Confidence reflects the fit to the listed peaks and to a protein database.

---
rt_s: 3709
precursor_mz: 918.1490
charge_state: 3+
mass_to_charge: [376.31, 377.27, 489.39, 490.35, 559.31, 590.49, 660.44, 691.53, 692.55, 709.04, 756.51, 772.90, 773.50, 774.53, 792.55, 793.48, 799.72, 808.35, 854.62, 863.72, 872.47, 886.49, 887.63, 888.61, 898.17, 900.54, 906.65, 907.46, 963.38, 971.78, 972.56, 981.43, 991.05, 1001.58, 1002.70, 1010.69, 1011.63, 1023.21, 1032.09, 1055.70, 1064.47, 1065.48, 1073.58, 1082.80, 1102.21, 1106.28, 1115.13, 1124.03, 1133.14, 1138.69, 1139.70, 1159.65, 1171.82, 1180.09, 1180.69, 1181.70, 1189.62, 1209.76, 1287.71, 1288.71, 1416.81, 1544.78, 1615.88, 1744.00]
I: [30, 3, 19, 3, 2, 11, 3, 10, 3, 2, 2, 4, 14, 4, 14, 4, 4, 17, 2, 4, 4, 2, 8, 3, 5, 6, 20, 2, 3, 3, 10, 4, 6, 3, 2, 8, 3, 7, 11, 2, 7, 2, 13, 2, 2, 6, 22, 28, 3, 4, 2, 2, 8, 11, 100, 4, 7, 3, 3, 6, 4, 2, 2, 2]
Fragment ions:
y1	376.31
y1 iso1	377.27
y2	489.39
y2 iso1	490.35
b3	559.31
y3	590.49
b4	660.44
y4	691.53
y4 iso1	692.55
b5-NH3	756.51
b5	773.50
y5	792.55
y5 iso1	793.48
b13++	808.35
b6	887.63
b6 iso1	888.61
b15-H2O++ or y6-NH3	906.65
b7	1001.58
y7	1010.69
y7 iso1	1011.63
b19-H2O++ or b19-NH3++	1124.03
y8	1138.69
y8 iso1	1139.70
b9	1159.65
b20-H2O++	1180.09
y9	1209.76
b10	1287.71
Putative IDs: {"(tmt)-NTNTINNGTQQQAQSMTTTIK(tmt)": 0.99}
Mods: a TMT 6/10/11-plex tag on the N-terminus and a TMT 6/10/11-plex tag on K21
Molecular formula: C107[13C]8H196N32[15N]2O41S
Calculated mass: 2751.4227 Da
Cleavages seen: 15 of 20
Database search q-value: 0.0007
Order taken from the database: N1-N3, G8-T9, S15-M16

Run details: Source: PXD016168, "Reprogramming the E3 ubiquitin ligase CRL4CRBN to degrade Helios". Sample species: Homo sapiens. The protein sample was treated with trypsin for digestion. Fragmentation was carried out by CID, with Orbitrap Fusion Lumos as the instrument. Expect fragment mass errors of up to 0.5 m/z.